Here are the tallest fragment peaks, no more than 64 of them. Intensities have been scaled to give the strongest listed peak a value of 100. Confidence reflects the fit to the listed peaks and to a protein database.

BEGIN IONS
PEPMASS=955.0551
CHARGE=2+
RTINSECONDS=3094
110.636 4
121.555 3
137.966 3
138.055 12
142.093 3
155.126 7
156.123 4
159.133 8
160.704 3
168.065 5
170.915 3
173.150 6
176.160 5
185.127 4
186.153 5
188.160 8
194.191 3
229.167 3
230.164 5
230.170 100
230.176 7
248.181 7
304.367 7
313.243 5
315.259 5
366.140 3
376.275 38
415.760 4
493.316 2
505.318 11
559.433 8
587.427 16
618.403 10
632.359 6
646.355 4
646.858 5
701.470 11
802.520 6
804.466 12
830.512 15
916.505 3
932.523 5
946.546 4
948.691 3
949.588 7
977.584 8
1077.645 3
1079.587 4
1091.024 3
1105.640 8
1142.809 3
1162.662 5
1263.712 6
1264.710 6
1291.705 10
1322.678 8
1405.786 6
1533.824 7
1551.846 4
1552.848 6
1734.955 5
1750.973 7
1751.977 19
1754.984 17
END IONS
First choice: (tmt)-K(tmt)NEFQGELEK(tmt) (near certain, 99%)
Molecular formula: C77[13C]12H144N17[15N]3O25; Monoisotopic mass: 1908.0925 Da; Bond coverage: 9 of 9; From protein: Golgi membrane protein 1 (GOLM1, Q8NBJ4); Protein positions: 67-76; Neutral mass: 1908.096 Da; Order not fixed by the main ion series: none
Interpreted peaks:
m/z 230.170: tag ion
m/z 376.275: y1
m/z 505.318: y2
m/z 559.433: a1
m/z 587.427: b1
m/z 618.403: y3
m/z 646.355: b7++
m/z 646.858: b7++ isotope
m/z 701.470: b2
m/z 802.520: a3
m/z 804.466: y5
m/z 830.512: b3
m/z 932.523: y6
m/z 946.546: precursor-NH3++
m/z 949.588: a4
m/z 977.584: b4
m/z 1077.645: a5
m/z 1079.587: y7
m/z 1105.640: b5
m/z 1162.662: b6
m/z 1263.712: a7
m/z 1264.710: a7 isotope
m/z 1291.705: b7
m/z 1322.678: y9
m/z 1533.824: b9

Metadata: Taxonomy: Homo sapiens. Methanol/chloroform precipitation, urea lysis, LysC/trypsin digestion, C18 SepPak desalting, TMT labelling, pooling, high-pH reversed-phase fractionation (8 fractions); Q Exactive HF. Sample conditions: run type: fraction series; material: cells; fraction: 4. Enzymatic digestion was performed using trypsin. How were the spectra acquired? On Q Exactive HF, using HCD.